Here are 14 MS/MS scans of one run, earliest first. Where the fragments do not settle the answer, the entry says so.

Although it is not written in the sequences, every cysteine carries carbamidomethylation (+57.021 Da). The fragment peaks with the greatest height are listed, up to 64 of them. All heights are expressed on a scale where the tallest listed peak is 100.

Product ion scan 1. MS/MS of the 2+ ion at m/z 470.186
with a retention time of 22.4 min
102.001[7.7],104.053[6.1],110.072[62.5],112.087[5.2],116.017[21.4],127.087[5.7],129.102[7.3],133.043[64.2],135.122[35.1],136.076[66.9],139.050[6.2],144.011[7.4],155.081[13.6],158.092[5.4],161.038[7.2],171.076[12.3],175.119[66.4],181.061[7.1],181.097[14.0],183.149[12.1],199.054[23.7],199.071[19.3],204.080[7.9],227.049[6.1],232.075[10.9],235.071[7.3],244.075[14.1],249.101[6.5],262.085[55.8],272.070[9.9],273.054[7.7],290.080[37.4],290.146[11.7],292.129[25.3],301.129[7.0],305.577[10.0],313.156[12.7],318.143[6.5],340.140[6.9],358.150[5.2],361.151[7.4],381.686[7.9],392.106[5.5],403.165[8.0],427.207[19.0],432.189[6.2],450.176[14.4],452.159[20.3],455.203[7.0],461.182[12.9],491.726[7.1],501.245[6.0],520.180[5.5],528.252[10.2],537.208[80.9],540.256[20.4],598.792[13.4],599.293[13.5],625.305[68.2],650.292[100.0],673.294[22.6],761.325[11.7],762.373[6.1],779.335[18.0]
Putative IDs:
* CELSCDR - 0.99
Molecular formula: C34H58N12O15S2; Backbone bonds with an ion: 6 of 6; From protein: Sushi repeat-containing protein SRPX2 (Srpx2, Q8R054)
Identified fragments:
650.292  y5
537.208  y4
175.119  y1
133.043  a1
262.085  a2
290.080  b2
779.335  y6
450.176  y3
461.182  precursor-H2O^2
761.325  y6-H2O
290.146  y2
272.070  b2-H2O
403.165  b3
520.180  y4-NH3
158.092  y1-NH3
112.087  imm R-NH3
Probable co-eluting peptide: YQCACNPGYHPTHDR, 4+, precursor 469.70. Ions: b2 292.129, y3 427.207, b3 452.159, y4 528.252, y5 625.305

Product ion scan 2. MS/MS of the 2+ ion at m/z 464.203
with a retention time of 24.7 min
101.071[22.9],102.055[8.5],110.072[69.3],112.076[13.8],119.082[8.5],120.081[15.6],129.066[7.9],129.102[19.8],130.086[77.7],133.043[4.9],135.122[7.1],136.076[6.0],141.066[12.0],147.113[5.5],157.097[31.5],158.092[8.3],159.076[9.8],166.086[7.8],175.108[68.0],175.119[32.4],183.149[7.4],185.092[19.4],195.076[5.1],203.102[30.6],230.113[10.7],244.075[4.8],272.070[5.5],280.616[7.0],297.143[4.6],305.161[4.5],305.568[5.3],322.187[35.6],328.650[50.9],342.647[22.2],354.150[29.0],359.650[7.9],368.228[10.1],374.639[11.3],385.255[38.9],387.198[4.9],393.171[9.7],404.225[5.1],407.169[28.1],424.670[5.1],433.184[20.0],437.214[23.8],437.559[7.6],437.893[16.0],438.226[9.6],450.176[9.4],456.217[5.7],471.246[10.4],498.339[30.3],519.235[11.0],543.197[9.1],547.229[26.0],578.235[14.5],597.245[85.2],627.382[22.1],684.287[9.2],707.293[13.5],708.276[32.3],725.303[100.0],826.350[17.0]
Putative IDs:
* TTCQDFR - 0.70
* TTQCDFR - 0.25
The order of two neighbouring residues is in doubt.
Identified fragments (top candidate):
725.303  y5
175.108  a2
322.187  y2
175.119  y1
708.276  y5-NH3
203.102  b2
354.150  y5-H2O^2
437.214  y3
101.071  imm Q
185.092  b2-H2O
826.350  y6
120.081  imm F
707.293  y5-H2O
158.092  y1-NH3
133.043  imm C(cam)
305.161  y2-NH3

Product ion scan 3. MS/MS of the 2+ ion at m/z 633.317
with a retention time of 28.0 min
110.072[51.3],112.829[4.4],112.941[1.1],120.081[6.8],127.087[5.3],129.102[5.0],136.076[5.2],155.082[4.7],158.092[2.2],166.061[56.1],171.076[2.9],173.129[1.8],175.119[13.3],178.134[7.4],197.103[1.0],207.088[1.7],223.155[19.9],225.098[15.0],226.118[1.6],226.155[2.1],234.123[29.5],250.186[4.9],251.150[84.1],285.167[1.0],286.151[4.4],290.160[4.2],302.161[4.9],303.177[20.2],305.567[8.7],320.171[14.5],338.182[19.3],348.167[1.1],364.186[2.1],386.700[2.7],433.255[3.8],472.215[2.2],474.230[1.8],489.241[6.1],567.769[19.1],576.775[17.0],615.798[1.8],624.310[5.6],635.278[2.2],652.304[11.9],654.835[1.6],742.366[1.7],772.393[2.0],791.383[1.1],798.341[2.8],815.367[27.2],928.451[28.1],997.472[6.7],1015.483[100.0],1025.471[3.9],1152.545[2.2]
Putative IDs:
* IHSIYYGEQR - 0.99
Molecular formula: C57H84N16O17; Backbone bonds with an ion: 8 of 9; From protein: Osteomodulin (Omd, O35103)
Identified fragments:
1015.483  y8
251.150  b2
110.072  imm H
928.451  y7
815.367  y6
303.177  y2
223.155  a2
338.182  b3
567.769  y9-H2O^2
576.775  y9^2
225.098  int. HS
320.171  b3-H2O
175.119  y1
652.304  y5
997.472  y8-H2O
489.241  y4
624.310  precursor-H2O^2
136.076  imm Y
286.151  y2-NH3
433.255  b4-H2O
798.341  y6-NH3
158.092  y1-NH3
472.215  y4-NH3
635.278  y5-NH3
1152.545  y9
364.186  int. SIY
207.088  int. HS-H2O
197.103  int. HS-CO
285.167  y2-H2O

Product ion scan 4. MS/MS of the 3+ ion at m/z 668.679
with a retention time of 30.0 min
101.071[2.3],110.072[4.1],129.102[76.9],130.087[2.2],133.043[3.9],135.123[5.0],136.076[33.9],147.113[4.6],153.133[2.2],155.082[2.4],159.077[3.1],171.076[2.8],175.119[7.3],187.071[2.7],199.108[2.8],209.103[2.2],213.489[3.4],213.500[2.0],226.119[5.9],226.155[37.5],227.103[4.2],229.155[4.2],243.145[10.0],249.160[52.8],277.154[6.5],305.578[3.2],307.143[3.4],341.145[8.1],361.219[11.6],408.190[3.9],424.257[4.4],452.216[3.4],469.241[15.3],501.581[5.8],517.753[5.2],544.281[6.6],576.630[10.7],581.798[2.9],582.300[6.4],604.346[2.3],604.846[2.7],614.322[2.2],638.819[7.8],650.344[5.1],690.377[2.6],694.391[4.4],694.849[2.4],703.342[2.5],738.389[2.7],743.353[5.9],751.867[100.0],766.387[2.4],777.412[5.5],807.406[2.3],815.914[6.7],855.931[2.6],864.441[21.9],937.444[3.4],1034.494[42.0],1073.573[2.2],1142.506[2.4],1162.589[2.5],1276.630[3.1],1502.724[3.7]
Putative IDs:
* YIPKPENKPCSITDSVR - 0.99
Molecular formula: C87H142N24O28S; Backbone bonds with an ion: 13 of 16; From protein: ABI family member 3 binding protein (Abi3bp, A0A338P6S8)
Identified fragments:
751.867  y13^2
249.160  a2
1034.494  y9
226.155  int. PK
136.076  imm Y
864.441  y15^2
469.241  int. KPEN
361.219  y3
576.630  y15^3
243.145  b4-NH3^2
341.145  int. PEN
638.819  y11^2
175.119  y1
815.914  y14^2
544.281  y14^3
277.154  b2
743.353  y13-NH3^2
777.412  y7
517.753  y9^2
694.391  int. PKPENK
227.103  int. PE
133.043  imm C(cam)
1502.724  y13
937.444  y8
1276.630  y11
581.798  y10^2
199.108  int. PE-CO
855.931  y15-NH3^2
690.377  y6
1162.589  y10
703.342  y12^2
807.406  y14-NH3^2
614.322  y16^3

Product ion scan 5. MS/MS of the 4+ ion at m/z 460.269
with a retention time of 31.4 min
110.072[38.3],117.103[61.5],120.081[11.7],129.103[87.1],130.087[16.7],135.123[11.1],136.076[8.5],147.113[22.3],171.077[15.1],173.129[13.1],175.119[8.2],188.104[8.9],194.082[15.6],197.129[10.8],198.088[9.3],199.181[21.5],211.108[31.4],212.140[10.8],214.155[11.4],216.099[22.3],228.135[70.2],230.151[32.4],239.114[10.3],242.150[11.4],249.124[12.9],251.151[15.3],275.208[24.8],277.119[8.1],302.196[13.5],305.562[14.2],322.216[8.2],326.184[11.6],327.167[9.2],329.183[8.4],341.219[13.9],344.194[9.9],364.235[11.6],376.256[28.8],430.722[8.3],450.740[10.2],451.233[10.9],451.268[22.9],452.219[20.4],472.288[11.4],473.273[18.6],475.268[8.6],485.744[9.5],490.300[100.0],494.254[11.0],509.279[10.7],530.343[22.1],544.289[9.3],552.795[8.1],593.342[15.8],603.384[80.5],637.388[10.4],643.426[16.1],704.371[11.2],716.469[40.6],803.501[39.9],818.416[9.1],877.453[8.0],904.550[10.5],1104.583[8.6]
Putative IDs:
* VQLLHTQNTSLINTKK - 0.99
Molecular formula: C80H140N24O25; Backbone bonds with an ion: 10 of 15
Identified fragments:
490.300  y4
129.103  y1-H2O
603.384  y5
228.135  b2
716.469  y6
803.501  y7
110.072  imm H
230.151  int. TK
211.108  b2-NH3
376.256  y3
275.208  y2
216.099  int. NT
147.113  y1
473.273  y4-NH3
130.087  y1-NH3
251.151  int. LH
341.219  b3
302.196  y5^2
364.235  int. LLH
326.184  int. NTK-H2O
242.150  int. QL
214.155  int. QL-CO
472.288  y4-H2O
212.140  int. TK-H2O
509.279  b9-H2O^2
904.550  y8
239.114  int. HT
344.194  int. NTK
198.088  int. NT-H2O
188.104  int. NT-CO
1104.583  b10-H2O
329.183  int. INT
552.795  b10-H2O^2

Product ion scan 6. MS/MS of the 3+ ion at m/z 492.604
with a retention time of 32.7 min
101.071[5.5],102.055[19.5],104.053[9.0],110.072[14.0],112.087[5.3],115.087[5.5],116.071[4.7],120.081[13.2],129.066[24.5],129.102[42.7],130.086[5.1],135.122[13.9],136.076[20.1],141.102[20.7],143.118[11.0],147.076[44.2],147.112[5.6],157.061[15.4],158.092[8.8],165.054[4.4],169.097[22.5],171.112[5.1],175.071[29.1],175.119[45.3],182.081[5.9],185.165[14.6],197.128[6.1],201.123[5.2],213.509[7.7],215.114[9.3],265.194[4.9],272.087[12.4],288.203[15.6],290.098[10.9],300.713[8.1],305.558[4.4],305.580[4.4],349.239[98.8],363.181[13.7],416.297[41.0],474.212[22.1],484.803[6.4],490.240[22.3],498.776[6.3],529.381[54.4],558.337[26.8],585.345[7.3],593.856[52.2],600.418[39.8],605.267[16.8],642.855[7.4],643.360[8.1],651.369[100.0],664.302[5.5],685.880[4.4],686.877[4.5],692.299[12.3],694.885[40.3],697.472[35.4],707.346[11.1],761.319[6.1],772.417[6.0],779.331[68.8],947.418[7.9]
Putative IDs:
* SSDAFRDPAIKLR - 0.99
Molecular formula: C64H106N20O20; Backbone bonds with an ion: 12 of 12; From protein: Collagen alpha-1(XII) chain (Col12a1, Q60847)
Identified fragments:
651.369  y11^2
349.239  y6^2
779.331  b7
529.381  y4
593.856  y10^2
175.119  y1
147.076  a2
416.297  y3
694.885  y12^2
600.418  y5
697.472  y6
175.071  b2
558.337  y9^2
169.097  int. PA
490.240  int. DAFR
474.212  b9^2
141.102  int. PA-CO
288.203  y2
157.061  b2-H2O
120.081  imm F
272.087  b3-H2O
290.098  b3
158.092  y1-NH3
300.713  y5^2
643.360  y11-NH3^2 M+1
947.418  b9
642.855  y11-NH3^2
585.345  y10-NH3^2
484.803  y8^2
761.319  b7-H2O
664.302  b6
112.087  imm R-NH3
265.194  y4^2
685.880  y12-H2O^2

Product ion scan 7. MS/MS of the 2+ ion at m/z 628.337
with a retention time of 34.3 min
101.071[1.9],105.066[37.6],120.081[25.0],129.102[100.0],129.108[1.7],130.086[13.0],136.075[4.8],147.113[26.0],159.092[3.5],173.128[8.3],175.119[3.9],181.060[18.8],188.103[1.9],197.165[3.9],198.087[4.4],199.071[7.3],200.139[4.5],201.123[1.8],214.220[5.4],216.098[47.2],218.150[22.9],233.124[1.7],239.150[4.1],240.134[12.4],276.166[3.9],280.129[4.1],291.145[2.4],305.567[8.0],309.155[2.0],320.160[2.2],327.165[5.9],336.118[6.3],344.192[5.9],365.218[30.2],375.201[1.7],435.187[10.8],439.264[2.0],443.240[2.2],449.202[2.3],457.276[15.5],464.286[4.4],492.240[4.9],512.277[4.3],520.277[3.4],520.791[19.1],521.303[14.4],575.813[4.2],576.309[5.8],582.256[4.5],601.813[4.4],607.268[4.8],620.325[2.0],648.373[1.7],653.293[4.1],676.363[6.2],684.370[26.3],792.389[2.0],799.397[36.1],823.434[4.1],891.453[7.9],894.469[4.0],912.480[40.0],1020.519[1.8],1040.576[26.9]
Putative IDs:
* SQKIDYGVFAK - 0.99
Molecular formula: C58H90N14O17; Backbone bonds with an ion: 9 of 10; From protein: Osteomodulin (Omd, O35103)
Identified fragments:
129.102  y1-H2O
216.098  b2
912.480  y8
799.397  y7
365.218  y3
1040.576  y9
684.370  y6
147.113  y1
120.081  imm F
218.150  y2
520.791  y9^2
457.276  b4
521.303  y5
130.086  y1-NH3
435.187  int. DYGV
891.453  b8
199.071  b2-NH3
336.118  int. DYG
327.165  b3-NH3
344.192  b3
576.309  y10-NH3^2
136.075  imm Y
200.139  y2-H2O
464.286  y4
198.087  b2-H2O
512.277  y9-NH3^2
575.813  y10-H2O^2
894.469  y8-H2O
520.277  int. KIDY
449.202  int. IDYG
320.160  int. YGV
792.389  b7
439.264  b4-H2O
188.103  a2
101.071  imm Q
201.123  y2-NH3
1020.519  b9-H2O
375.201  int. GVFA

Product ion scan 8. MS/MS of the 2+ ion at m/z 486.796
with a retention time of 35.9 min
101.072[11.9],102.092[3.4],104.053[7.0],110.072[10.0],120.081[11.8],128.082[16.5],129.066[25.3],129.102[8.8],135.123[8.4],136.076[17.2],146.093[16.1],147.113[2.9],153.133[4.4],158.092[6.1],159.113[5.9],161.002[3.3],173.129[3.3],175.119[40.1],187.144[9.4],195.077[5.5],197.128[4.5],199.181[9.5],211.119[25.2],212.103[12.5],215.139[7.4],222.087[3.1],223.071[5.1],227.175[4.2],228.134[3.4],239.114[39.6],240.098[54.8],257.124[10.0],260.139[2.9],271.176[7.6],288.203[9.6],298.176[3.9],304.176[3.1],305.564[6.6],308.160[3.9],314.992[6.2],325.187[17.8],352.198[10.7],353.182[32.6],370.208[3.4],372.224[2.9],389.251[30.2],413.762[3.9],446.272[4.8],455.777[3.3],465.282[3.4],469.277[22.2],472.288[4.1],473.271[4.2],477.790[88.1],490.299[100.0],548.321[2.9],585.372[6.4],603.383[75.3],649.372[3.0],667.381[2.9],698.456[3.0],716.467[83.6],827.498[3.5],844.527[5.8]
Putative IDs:
* QQLLTTIR - 0.99
Molecular formula: C42H77N13O13; Backbone bonds with an ion: 7 of 7; From protein: Fibulin-7 (Fbln7, Q501P1)
Identified fragments:
490.299  y4
477.790  precursor-H2O^2
716.467  y6
603.383  y5
240.098  b2-NH3
175.119  y1
239.114  b2-H2O
353.182  b3-NH3
389.251  y3
101.072  a1
352.198  b3-H2O
257.124  b2
288.203  y2
199.181  int. LL-CO
187.144  int. LT-CO
271.176  y2-NH3
215.139  int. LT
585.372  y5-H2O
158.092  y1-NH3
844.527  y7
197.128  int. LT-H2O
227.175  int. LL
473.271  y4-NH3
472.288  y4-H2O
413.762  y7-H2O^2
827.498  y7-NH3
370.208  b3
465.282  b4-H2O
698.456  y6-H2O
667.381  b6-H2O
372.224  y3-NH3

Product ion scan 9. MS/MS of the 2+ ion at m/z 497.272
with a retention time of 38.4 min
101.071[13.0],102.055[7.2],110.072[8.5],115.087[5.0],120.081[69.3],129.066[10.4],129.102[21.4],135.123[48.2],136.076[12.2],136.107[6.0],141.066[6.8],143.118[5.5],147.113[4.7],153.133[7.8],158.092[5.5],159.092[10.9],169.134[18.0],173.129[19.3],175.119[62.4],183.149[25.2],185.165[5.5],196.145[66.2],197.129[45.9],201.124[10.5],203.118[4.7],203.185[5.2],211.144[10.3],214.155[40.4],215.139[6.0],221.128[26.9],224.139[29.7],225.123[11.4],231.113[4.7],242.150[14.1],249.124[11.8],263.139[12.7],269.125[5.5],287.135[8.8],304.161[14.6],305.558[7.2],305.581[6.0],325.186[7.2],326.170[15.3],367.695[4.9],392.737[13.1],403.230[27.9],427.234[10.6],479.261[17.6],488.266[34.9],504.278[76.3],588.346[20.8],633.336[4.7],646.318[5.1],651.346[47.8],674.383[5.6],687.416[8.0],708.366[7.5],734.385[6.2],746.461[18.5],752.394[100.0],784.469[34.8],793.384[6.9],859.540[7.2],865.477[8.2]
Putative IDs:
* QLTFTVER - 0.99
Molecular formula: C44H72N12O14; Backbone bonds with an ion: 7 of 7; From protein: Titin (Ttn, A2ASS6)
Identified fragments:
752.394  y6
504.278  y4
120.081  imm F
175.119  y1
651.346  y5
197.129  int. LT-H2O
214.155  a2
488.266  precursor-H2O^2
224.139  b2-H2O
403.230  y3
221.128  int. TF-CO
173.129  int. TV-CO
304.161  y2
242.150  b2
101.071  a1
249.124  int. TF
225.123  b2-NH3
201.124  int. TV
287.135  y2-NH3
865.477  y7
102.055  imm E
325.186  b3-H2O
734.385  y6-H2O
215.139  int. LT
158.092  y1-NH3
367.695  y6-H2O^2
231.113  int. TF-H2O
633.336  y5-H2O

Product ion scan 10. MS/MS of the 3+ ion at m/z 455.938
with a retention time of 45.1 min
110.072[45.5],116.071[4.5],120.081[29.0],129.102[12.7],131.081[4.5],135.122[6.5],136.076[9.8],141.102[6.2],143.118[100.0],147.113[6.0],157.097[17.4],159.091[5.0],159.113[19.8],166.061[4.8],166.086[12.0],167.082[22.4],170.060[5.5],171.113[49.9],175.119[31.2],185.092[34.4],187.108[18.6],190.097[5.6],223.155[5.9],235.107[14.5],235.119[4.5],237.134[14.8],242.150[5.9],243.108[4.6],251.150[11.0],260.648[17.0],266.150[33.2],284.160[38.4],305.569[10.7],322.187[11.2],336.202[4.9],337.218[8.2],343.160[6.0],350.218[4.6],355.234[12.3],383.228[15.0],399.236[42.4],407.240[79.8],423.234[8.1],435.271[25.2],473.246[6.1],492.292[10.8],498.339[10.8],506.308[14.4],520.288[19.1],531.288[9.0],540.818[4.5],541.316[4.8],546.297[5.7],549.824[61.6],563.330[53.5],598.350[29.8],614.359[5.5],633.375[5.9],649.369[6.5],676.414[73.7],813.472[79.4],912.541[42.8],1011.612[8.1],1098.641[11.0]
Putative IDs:
* VAPSVVHLQLFR - 0.99
Molecular formula: C64H104N18O15; Backbone bonds with an ion: 10 of 11; From protein: Serine protease HTRA4 (Htra4, A2RT60)
Identified fragments:
143.118  a2
407.240  y6^2
813.472  y6
676.414  y5
549.824  y9^2
563.330  y4
171.113  b2
110.072  imm H
912.541  y7
399.236  y10^3
284.160  int. PSV
185.092  int. PS
266.150  int. PSV-H2O
175.119  y1
598.350  y10^2
120.081  imm F
435.271  y3
167.082  int. PS-H2O
159.113  int. SV-CO
520.288  int. PSVVH
187.108  int. SV
157.097  int. PS-CO
383.228  int. PSVV
237.134  int. VH
506.308  y8^2
355.234  int. LQL
322.187  y2
1098.641  y9
251.150  int. HL
492.292  int. HLQL
1011.612  y8
423.234  int. SVVH
223.155  int. HL-CO
242.150  int. LQ
633.375  int. PSVVHL
336.202  int. VVH
541.316  y9-NH3^2
350.218  int. VHL
540.818  y9-H2O^2

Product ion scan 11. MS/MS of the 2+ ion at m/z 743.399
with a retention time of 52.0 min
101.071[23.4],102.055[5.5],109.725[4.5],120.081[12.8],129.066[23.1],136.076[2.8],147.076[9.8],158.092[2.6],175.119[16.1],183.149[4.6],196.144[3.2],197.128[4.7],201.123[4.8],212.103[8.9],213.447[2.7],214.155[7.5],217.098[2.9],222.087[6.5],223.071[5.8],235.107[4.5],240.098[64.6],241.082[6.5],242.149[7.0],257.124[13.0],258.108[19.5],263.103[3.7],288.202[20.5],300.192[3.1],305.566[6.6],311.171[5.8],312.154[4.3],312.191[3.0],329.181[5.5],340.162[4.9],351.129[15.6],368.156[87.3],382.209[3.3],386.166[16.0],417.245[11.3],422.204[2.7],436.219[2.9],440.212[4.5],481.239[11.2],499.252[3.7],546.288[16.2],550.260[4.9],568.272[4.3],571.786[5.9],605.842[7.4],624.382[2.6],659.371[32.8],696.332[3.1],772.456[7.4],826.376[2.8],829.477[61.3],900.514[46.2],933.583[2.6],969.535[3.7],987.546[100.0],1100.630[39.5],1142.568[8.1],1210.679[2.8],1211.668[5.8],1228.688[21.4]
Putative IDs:
* EQQLSAGIIEELR - 0.99
Molecular formula: C63H108N18O23; Backbone bonds with an ion: 11 of 12; From protein: Sushi repeat-containing protein SRPX2 (Srpx2, Q8R054)
Identified fragments:
987.546  y9
368.156  b3-H2O
240.098  b2-H2O
829.477  y7
900.514  y8
1100.630  y10
659.371  y5
101.071  imm Q
129.066  int. AG
1228.688  y11
288.202  y2
258.108  b2
546.288  y4
175.119  y1
386.166  b3
257.124  int. QQ
417.245  y3
481.239  b4-H2O
214.155  int. QL-CO
605.842  y11-H2O^2
772.456  y6
242.149  int. QL
241.082  b2-NH3
311.171  int. QLS-H2O
1211.668  y11-NH3
102.055  a1
329.181  int. QLS
201.123  int. LS
568.272  b5-H2O
969.535  y9-H2O
499.252  b4
696.332  b7-H2O
1210.679  y11-H2O
158.092  y1-NH3

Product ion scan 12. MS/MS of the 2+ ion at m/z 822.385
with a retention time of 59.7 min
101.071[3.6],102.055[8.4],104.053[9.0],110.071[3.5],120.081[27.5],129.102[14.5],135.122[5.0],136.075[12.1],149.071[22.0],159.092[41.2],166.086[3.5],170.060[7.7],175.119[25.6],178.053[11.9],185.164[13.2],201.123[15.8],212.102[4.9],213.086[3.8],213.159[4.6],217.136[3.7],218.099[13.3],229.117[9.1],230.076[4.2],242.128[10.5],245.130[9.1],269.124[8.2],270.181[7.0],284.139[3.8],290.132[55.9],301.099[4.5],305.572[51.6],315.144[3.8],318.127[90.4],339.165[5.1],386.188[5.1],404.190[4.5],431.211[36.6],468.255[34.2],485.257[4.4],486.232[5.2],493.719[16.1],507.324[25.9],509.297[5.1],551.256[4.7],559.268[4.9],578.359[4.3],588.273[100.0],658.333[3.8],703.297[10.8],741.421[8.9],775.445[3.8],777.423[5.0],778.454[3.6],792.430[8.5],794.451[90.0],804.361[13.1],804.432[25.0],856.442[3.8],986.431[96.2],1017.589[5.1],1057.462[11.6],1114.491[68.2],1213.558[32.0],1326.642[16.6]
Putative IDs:
* WMLVGAPWDGPSGDR - 0.99
Molecular formula: C74H106N20O21S; Backbone bonds with an ion: 8 of 14
Identified fragments:
588.273  y6
986.431  y9
318.127  b2
1114.491  y11
290.132  a2
159.092  imm W
431.211  b3
1213.558  y12
175.119  y1
1326.642  y13
493.719  y9^2
185.164  int. LV-CO
1057.462  y10
703.297  y7
245.130  int. ML
104.053  imm M
270.181  int. LVG
213.159  int. LV
658.333  b6
284.139  int. PW
217.136  int. ML-CO

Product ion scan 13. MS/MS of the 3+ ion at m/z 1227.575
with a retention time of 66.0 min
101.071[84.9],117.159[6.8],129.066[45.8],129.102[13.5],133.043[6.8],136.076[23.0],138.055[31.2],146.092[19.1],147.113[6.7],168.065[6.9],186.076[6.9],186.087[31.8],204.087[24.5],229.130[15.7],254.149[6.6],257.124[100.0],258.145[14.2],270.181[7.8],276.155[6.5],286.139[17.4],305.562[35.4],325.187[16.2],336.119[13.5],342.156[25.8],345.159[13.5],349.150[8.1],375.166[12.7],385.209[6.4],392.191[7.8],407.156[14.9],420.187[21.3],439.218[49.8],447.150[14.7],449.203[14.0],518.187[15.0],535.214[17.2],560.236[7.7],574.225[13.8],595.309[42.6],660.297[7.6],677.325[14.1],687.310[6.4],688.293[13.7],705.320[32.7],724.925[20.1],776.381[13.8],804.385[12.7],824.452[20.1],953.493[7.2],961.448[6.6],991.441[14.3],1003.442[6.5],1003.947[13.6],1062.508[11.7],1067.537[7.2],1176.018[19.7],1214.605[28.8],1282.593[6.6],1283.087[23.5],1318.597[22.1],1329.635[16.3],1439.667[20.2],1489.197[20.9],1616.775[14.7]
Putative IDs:
* AGQYDGLVELATICALCNDSSLDFNETKGVYEK - 0.99
Molecular formula: C158H246N40O57S2; Backbone bonds with an ion: 18 of 32; From protein: Sarcoplasmic/endoplasmic reticulum calcium ATPase 1 (Atp2a1, Q8R429)
Identified fragments:
257.124  b3
101.071  a2
439.218  y3
129.066  b2
595.309  y5
705.320  b7
186.087  int. GQ
1214.605  y10
136.076  imm Y
420.187  b4
824.452  y7
286.139  int. DGL
535.214  b5
1329.635  y11
229.130  a3
518.187  b5-NH3
407.156  int. QYD
1616.775  y14
258.145  y2-H2O
677.325  a7
449.203  int. YDGL
574.225  b6-H2O
688.293  b7-NH3
1003.947  y17^2 M+1
345.159  int. ICA
336.119  int. YDG
129.102  y1-H2O
804.385  b8
375.166  int. TIC
349.150  int. GQY
270.181  int. GLV
392.191  a4
953.493  y8
1067.537  y9
133.043  imm C(cam)
147.113  y1
1282.593  y22^2
1003.442  y17^2
276.155  y2
687.310  b7-H2O
385.209  int. DGLV

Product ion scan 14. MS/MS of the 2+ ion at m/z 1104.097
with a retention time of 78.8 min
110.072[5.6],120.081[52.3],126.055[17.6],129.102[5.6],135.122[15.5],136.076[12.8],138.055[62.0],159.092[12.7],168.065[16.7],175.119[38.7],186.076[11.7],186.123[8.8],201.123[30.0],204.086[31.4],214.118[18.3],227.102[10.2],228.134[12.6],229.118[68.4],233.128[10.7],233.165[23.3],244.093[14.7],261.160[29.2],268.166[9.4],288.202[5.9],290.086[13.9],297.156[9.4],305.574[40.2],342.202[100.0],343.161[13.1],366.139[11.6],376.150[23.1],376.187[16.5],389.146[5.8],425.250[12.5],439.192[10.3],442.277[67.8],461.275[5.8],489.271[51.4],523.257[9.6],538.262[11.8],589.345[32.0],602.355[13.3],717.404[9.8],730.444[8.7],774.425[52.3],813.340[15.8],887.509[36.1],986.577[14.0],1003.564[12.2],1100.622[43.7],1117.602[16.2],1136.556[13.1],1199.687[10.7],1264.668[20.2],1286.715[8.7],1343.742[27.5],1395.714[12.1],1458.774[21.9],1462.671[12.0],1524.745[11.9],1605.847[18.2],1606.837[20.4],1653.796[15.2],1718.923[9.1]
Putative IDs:
* DILFLFDGSVNVLGQFPAVR - 0.99
Molecular formula: C104H159N25O28; Backbone bonds with an ion: 16 of 19; From protein: Collagen alpha-3(VI) chain (Col6a3, E9PWQ3)
Identified fragments:
342.202  b3
229.118  b2
442.277  y4
120.081  imm F
774.425  y7
489.271  b4
1100.622  y10
175.119  y1
887.509  y8
589.345  y5
201.123  a2
261.160  int. LF
1343.742  y13
233.165  int. LF-CO
1458.774  y14
1606.837  y15 M+1
214.118  int. VN
1605.847  y15
376.187  int. LFD
986.577  y9
602.355  b5
425.250  y4-NH3
1199.687  y11
717.404  y6
523.257  int. FLFD
268.166  int. PAV
1718.923  y16
186.123  int. VN-CO
1286.715  y12
461.275  a4

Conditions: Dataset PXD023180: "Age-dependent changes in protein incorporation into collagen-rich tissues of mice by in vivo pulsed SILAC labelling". In terms of species, the sample is from Mus musculus. Male mice were fed a heavy-lysine SILAC diet for 3-week pulses at different ages (weaning to 7 weeks, with or without a 3-week light chase; 12–15 weeks; 42–45 weeks). The study measured new protein incorporation into cartilage, bone, skin and plasma to follow proteome turnover during skeletal growth and ageing. Sample conditions: treatment: pulsed SILAC heavy lysine diet. The peptides come from proteins digested with trypsin. The experiment used HCD for fragmentation.